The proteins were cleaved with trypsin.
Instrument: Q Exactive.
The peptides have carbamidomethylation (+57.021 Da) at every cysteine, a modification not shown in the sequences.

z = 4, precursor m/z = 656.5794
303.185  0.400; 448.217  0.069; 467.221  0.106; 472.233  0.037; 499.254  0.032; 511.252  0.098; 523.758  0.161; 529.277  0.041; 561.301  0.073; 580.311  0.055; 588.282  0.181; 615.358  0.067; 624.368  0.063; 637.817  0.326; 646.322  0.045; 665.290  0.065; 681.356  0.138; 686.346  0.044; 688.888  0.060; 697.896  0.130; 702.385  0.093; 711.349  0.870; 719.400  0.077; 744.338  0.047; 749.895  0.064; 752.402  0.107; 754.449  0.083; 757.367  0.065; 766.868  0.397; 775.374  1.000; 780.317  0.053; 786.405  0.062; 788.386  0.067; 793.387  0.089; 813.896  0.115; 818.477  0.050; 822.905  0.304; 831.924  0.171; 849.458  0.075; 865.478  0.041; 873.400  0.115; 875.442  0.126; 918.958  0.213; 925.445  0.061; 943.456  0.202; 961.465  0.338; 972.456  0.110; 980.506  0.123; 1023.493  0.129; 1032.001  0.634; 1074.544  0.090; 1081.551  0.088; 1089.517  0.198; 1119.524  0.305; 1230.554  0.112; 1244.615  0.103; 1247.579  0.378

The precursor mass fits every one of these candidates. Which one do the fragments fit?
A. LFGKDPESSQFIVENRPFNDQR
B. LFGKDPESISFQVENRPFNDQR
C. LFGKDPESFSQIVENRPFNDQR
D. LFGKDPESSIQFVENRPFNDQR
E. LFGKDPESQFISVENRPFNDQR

LFGKDPESSIQFVENRPFNDQR (D). The matched b and y ions number 11 for A, 11 for B, 10 for C, 14 for D and 9 for E.

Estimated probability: 0.99
Fragment matches:
| m/z | ion |
|---|---|
| 775.374 | y12++ |
| 711.349 | y11++ |
| 1032.001 | y17++ |
| 766.868 | y12-NH3++ |
| 961.465 | b9+ |
| 637.817 | y10++ |
| 918.958 | y15++ |
| 943.456 | b9-H2O+ |
| 1089.517 | y18++ |
| 588.282 | y9++ |
| 831.924 | y13++ |
| 523.758 | y8++ |
| 1023.493 | y17-NH3++ |
| 875.442 | y14++ |
| 1074.544 | b10+ |
| 561.301 | b5+ |
| 448.217 | int. FGKD |
| 788.386 | y20+++ |
| 472.233 | b9-H2O++ |